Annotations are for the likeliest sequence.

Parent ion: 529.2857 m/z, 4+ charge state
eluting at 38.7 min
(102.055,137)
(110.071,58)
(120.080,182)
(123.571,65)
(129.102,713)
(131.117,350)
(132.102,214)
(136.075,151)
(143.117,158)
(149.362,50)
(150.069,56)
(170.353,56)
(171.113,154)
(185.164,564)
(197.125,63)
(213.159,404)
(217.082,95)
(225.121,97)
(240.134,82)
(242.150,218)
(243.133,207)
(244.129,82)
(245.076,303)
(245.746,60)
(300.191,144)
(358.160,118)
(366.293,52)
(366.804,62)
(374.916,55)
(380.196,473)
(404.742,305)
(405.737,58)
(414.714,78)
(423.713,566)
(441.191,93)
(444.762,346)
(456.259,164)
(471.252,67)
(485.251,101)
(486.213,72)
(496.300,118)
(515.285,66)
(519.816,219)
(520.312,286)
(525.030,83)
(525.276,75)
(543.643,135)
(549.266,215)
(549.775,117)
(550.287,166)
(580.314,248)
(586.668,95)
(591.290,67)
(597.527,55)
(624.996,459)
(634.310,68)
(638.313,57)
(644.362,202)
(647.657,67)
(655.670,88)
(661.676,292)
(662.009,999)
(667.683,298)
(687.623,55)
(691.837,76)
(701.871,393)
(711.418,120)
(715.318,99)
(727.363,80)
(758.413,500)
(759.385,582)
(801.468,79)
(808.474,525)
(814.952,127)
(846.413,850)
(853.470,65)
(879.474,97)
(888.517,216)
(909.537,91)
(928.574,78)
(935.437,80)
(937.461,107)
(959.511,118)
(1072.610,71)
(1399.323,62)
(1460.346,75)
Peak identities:
- immonium E, 102.055
- immonium H, 110.071
- immonium Y, 136.075
- b2-NH3, 225.121
- b2, 242.150
- int. DEI, 358.160
- y7++, 404.742
- b4, 486.213
- y4, 496.300
- precursor-NH3++++, 525.030
- precursor-NH3++++ M+1, 525.276
- y14+++, 543.643
- y10++, 580.314
- y15+++, 586.668
- y16+++, 624.996
- y11++, 644.362
- y17+++, 667.683
- y12++, 701.871
- y6, 711.418
- y13++, 758.413
- y7, 808.474
- y14++, 814.952
- y15++, 879.474
- y8, 909.537
- y9, 1072.610
Assignment: LQDEIIDKSYTPSKIRHA
Match probability: 99%
Competing matches: none found
Monoisotopic mass: 2113.1168 Da
Explained intensity: 29%
Source protein: Sorting nexin-3 (SNX3, O60493)
Protein's organism: Homo sapiens

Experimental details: Organism(s): Homo sapiens. Fragmentation used: HCD.